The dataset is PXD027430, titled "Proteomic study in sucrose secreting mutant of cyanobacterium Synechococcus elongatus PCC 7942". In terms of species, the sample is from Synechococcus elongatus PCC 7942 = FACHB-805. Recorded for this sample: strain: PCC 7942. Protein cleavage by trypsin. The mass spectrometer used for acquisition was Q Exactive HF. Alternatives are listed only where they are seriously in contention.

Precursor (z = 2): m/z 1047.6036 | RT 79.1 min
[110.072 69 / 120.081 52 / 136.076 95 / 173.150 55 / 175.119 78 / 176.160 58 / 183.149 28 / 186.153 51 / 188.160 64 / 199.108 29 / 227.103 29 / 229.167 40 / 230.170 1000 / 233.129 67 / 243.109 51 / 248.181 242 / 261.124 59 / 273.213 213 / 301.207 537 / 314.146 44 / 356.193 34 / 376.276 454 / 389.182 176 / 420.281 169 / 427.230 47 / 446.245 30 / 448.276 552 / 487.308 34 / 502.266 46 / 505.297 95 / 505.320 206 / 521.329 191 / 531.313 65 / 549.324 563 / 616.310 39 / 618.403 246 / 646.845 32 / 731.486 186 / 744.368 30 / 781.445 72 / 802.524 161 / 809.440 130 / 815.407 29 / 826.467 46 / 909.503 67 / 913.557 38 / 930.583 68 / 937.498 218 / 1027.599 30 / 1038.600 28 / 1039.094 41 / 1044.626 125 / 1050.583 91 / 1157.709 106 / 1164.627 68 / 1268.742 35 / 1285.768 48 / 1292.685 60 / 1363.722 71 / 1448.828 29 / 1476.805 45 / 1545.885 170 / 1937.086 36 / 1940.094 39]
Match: (tmt)-AFTPYQLNQALLEK(tmt)
Probability: 0.99
PTMs: a TMT 6/10/11-plex tag on the N-terminus and a TMT 6/10/11-plex tag on K14 | Elemental formula: C92[13C]8H158N20[15N]2O26 | Calculated monoisotopic mass: 2093.1927 Da | Precursor error: -0.0 ppm | Explained intensity: 87% | Cleavages seen: 13 of 13 | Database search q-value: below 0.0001 | Source protein: Ornithine carbamoyltransferase (argF, Q935Y4) | Position in protein: 239-252 | Protein's organism: Synechococcus elongatus | Observed mass: 2093.193 Da
What each peak is:
[110.072 69 (?) / 120.081 52 (immonium F) / 136.076 95 (immonium Y) / 173.150 55 (?) / 175.119 78 (?) / 176.160 58 (?) / 183.149 28 (?) / 186.153 51 (?) / 188.160 64 (?) / 199.108 29 (TP internal) / 227.103 29 (?) / 229.167 40 (?) / 230.170 1000 (whole tag) / 233.129 67 (PY-CO internal) / 243.109 51 (NQ internal) / 248.181 242 (?) / 261.124 59 (PY internal) / 273.213 213 (a1) / 301.207 537 (b1) / 314.146 44 (NQA internal) / 356.193 34 (QLN internal) / 376.276 454 (y1) / 389.182 176 (PYQ internal) / 420.281 169 (a2) / 427.230 47 (LNQA internal) / 446.245 30 (?) / 448.276 552 (b2) / 487.308 34 (y2-H2O) / 502.266 46 (PYQL internal) / 505.297 95 (?) / 505.320 206 (y2) / 521.329 191 (a3) / 531.313 65 (b3-H2O) / 549.324 563 (b3) / 616.310 39 (PYQLN internal) / 618.403 246 (y3) / 646.845 32 (?) / 731.486 186 (y4) / 744.368 30 (PYQLNQ internal) / 781.445 72 (a5) / 802.524 161 (y5) / 809.440 130 (b5) / 815.407 29 (?) / 826.467 46 (?) / 909.503 67 (a6) / 913.557 38 (y6-NH3) / 930.583 68 (y6) / 937.498 218 (b6) / 1027.599 30 (y7-NH3) / 1038.600 28 (parent-H2O++) / 1039.094 41 (parent-NH3++) / 1044.626 125 (y7) / 1050.583 91 (b7) / 1157.709 106 (y8) / 1164.627 68 (b8) / 1268.742 35 (y9-NH3) / 1285.768 48 (y9) / 1292.685 60 (b9) / 1363.722 71 (b10) / 1448.828 29 (y10) / 1476.805 45 (b11) / 1545.885 170 (y11) / 1937.086 36 (?) / 1940.094 39 (?)]